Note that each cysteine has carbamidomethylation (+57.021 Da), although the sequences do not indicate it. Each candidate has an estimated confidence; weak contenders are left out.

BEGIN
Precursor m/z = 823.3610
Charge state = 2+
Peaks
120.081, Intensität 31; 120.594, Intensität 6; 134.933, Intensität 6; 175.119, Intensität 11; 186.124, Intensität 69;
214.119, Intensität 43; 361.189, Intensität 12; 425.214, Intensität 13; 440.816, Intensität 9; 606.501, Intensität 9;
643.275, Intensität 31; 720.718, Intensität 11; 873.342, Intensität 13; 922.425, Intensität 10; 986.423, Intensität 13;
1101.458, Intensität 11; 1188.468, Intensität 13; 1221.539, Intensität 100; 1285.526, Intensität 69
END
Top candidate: NVFPSDLGM[Oxidation]EDYSR
Match confidence: very strong, 99%
Modified residues: oxidation on M9 | Calculated monoisotopic mass: 1644.7090 Da | Share of listed intensity explained: 91% | From protein: Uncharacterized protein LOC113498263 (LOC113498263, A0A7E5W065) | Taxon: Trichoplusia ni | Residues whose order the peaks leave open: N1-V2, G8-D11, Y12-S13
Ions assigned: y11-CH4SO at 1221.539 | a2 at 186.124 | y11 at 1285.526 | b2 at 214.119 | immonium F at 120.081 | y11^2 at 643.275 | y3 at 425.214 | y10 at 1188.468 | y8 at 986.423 | y7 at 873.342 | b3 at 361.189 | y9 at 1101.458 | y1 at 175.119 | y8-CH4SO at 922.425

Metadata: The study covers Spodoptera frugiperda and Trichoplusia ni. Sample details: strain: High Five; material: cells; extract: tryptic peptides, high pH reversed-phase prefractionated; method: MaxQuant Andromeda peak list, HCD FTMS. Digest: trypsin. Peaks come from MaxQuant's processed lists, in which most multiply charged fragments are given as 1+.